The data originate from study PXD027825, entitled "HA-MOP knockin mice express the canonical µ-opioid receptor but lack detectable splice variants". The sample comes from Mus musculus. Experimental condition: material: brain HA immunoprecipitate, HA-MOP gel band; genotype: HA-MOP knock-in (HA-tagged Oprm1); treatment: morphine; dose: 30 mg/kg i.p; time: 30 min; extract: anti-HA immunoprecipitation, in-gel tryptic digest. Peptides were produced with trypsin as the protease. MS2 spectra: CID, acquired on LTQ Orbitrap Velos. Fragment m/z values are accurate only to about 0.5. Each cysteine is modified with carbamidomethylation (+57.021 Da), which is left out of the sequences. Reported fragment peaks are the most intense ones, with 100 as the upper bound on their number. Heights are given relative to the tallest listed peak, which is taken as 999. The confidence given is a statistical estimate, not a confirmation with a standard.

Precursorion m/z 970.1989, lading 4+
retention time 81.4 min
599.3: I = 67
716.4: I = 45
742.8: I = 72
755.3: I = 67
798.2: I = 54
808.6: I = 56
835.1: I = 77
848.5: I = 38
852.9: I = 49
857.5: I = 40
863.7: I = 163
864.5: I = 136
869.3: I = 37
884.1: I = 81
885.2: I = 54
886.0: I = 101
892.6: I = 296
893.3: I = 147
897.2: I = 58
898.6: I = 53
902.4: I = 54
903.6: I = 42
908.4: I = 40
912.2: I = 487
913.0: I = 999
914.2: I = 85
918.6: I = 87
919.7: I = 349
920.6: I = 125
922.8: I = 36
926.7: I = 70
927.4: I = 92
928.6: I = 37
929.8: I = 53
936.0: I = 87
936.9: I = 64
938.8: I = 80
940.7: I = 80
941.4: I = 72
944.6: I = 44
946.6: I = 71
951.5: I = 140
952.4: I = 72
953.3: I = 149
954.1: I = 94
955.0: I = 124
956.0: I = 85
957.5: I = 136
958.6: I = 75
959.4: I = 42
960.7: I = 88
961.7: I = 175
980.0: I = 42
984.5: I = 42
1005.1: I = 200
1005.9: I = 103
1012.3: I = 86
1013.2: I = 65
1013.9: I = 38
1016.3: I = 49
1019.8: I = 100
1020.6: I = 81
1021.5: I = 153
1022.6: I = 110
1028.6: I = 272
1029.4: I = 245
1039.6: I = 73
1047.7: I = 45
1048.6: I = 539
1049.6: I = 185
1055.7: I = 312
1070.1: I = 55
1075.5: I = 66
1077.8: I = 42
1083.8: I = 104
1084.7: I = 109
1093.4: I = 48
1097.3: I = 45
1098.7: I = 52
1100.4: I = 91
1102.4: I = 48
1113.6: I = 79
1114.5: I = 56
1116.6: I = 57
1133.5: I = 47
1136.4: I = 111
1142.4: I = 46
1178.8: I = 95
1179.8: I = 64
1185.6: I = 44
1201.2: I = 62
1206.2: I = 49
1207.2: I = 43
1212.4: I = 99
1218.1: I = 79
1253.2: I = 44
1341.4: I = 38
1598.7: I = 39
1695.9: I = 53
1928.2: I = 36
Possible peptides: {"DLDENEVERPEEE(me)NASANPPSGIEEEAAENGVAKPK": "doubtful, 20%", "DLDENEVE(me)RPEEENASANPPSGIEEEAAENGVAKPK": "doubtful, 20%", "DLDENEVERPE(me)EENASANPPSGIEEEAAENGVAKPK": "doubtful, 15%", "DLDENEVERPEE(me)ENASANPPSGIEEEAAENGVAKPK": "doubtful, 15%"}
The site of the modification is ambiguous.
Neutral mass: 3876.766 Da
Matched peaks, taking the likeliest candidate:
912.2: y18++
892.6: b15++
1028.6: b18++
863.7: y17++
1083.8: y22++
1212.4: y24++ or b34+++
1100.4: b9
936.0: b16++
1113.6: y11
1114.5: y11 isotope
716.4: b6
944.6: b8
984.5: y10
1598.7: b13